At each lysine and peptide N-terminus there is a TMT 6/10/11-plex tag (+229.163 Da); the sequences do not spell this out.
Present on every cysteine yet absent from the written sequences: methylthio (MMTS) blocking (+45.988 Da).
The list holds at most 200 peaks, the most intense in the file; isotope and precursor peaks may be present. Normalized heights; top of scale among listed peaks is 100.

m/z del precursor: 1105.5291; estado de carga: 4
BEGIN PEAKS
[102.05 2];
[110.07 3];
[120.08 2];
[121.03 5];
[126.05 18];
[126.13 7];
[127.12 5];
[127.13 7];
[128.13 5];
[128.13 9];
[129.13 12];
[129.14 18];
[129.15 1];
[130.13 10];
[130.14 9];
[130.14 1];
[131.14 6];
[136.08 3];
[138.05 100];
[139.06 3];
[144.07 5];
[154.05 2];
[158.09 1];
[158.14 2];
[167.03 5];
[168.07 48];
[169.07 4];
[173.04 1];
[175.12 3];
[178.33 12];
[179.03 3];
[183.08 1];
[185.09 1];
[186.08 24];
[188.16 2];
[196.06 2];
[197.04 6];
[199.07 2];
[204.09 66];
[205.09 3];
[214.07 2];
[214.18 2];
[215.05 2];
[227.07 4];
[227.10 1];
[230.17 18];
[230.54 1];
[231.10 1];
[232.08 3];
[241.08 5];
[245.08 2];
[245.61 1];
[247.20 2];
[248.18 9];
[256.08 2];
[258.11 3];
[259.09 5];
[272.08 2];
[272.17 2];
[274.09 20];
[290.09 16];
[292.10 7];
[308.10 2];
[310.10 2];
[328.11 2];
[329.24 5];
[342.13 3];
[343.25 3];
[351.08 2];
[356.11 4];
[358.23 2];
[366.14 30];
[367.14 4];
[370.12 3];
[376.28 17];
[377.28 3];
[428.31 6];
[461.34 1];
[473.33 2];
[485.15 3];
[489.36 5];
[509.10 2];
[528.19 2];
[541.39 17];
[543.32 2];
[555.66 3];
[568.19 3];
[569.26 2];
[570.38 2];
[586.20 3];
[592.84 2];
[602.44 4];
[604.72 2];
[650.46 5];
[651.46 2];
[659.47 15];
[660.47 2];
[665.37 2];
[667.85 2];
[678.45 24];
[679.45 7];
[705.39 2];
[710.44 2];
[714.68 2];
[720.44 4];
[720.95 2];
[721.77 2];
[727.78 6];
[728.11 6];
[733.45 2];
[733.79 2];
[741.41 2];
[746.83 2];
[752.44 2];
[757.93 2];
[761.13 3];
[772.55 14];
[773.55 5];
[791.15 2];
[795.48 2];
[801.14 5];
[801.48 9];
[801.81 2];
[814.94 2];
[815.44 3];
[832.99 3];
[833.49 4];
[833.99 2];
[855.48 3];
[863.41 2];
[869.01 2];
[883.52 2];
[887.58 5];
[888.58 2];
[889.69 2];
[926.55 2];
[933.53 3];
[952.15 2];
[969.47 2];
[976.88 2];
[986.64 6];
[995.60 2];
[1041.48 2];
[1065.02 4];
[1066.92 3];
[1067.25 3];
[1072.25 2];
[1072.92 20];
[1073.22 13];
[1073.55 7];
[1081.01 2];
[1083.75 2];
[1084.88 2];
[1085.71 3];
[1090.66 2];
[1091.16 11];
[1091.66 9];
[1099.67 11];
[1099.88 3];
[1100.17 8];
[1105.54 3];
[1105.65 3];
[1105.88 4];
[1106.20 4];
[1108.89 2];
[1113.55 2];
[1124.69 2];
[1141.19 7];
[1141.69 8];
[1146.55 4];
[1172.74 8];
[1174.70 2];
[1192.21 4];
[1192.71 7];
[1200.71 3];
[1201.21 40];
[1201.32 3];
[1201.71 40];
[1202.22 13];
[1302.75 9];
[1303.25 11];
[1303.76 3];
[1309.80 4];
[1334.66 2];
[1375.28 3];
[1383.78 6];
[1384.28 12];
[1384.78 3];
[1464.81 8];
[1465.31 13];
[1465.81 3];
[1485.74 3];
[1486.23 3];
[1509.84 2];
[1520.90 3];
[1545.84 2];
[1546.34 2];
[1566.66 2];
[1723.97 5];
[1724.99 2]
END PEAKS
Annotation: {"110.07": "imm. H", "126.13": "reporter ion", "127.12": "reporter ion", "127.13": "reporter ion", "128.13": "reporter ion", "128.13": "reporter ion", "129.13": "reporter ion", "129.14": "reporter ion", "130.13": "reporter ion", "130.14": "reporter ion", "130.14": "reporter ion", "131.14": "reporter ion", "138.05": "oxonium HexNAc fragment", "139.06": "oxonium HexNAc fragment M+1", "144.07": "oxonium HexNAc fragment", "168.07": "oxonium HexNAc-2H2O", "169.07": "oxonium HexNAc-2H2O M+1", "186.08": "oxonium HexNAc-H2O", "204.09": "oxonium HexNAc", "205.09": "oxonium HexNAc M+1", "230.17": "cleaved tag", "274.09": "oxonium NeuAc-H2O", "290.09": "oxonium NeuGc-H2O", "292.10": "oxonium NeuAc", "308.10": "oxonium NeuGc", "329.24": "b1+", "366.14": "oxonium HexHexNAc", "367.14": "oxonium HexHexNAc M+1", "376.28": "y1+", "377.28": "y1+ M+1", "428.31": "b2+", "489.36": "y2+", "541.39": "b3+", "602.44": "y3+", "650.46": "a4+", "651.46": "a4+ M+1", "659.47": "y4+", "660.47": "y4+ M+1", "678.45": "b4+", "679.45": "b4+ M+1", "733.45": "Y0+++", "733.79": "Y0+++ M+1", "772.55": "y5+", "773.55": "y5+ M+1", "801.14": "Y1+++", "801.48": "Y1+++ M+1", "801.81": "Y1+++ M+2", "887.58": "y6+", "888.58": "y6+ M+1", "926.55": "y15-H2O++", "986.64": "y7+", "1085.71": "y8+", "1099.67": "Y0++", "1100.17": "Y0++ M+1", "1172.74": "y9+", "1201.21": "Y1++", "1201.71": "Y1++ M+1", "1202.22": "Y1++ M+2", "1302.75": "Y2++", "1303.25": "Y2++ M+1", "1303.76": "Y2++ M+2", "1309.80": "y10+", "1383.78": "Y3++", "1384.28": "Y3++ M+1", "1384.78": "Y3++ M+2", "1464.81": "Y4++", "1465.31": "Y4++ M+1", "1465.81": "Y4++ M+2", "1520.90": "y12+"}
What it could be:
  VVLHPN[+2220.7674]HSVVDIGLIK - 90%
PTMs: an N-glycan of composition HexNAc4Hex5NeuAc1NeuGc1 on N6 | Monoisotopic mass: 4418.1026 Da | Error: -3.5 ppm | Intensity explained: 66% | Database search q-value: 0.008 | Protein: Haptoglobin (Hp, Q61646) | Protein positions: 177-192

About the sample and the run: Organism(s): Mus musculus. The digesting enzyme was trypsin. For these measurements the instrument was Orbitrap Fusion Lumos.